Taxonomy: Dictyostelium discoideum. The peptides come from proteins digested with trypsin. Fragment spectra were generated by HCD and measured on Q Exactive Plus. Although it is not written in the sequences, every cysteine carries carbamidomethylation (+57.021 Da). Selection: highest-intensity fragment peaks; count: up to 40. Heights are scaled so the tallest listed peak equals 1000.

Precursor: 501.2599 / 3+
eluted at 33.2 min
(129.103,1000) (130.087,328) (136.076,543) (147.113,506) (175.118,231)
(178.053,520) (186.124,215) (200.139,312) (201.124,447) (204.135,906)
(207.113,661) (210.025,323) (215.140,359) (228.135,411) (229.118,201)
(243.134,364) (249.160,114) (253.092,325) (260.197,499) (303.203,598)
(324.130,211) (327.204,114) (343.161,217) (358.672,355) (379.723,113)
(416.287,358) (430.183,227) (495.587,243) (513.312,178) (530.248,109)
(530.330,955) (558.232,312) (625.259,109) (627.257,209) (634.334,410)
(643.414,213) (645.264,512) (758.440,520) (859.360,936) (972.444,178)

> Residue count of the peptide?
14 residues long.

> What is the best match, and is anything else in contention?
SFDHASVDINLVGK, probability 0.99

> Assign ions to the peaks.
129.103 is y1-18, 130.087 is y1-17, 147.113 is y1, 186.124 is y2-18, 200.139 is IN-28 internal, 201.124 is DI-28 internal, 204.135 is y2, 207.113 is a2, 228.135 is IN internal, 229.118 is DI internal, 253.092 is DH internal, 303.203 is y3, 324.130 is DHA internal, 327.204 is NLV internal, 343.161 is DIN internal, 379.723 is y7^2, 416.287 is y4, 430.183 is b8^2, 495.587 is precursor-17^3, 530.330 is y5, 558.232 is b5, 627.257 is b6-18, 634.334 is y12^2, 643.414 is y6, 645.264 is b6, 758.440 is y7, 859.360 is b8, 972.444 is b9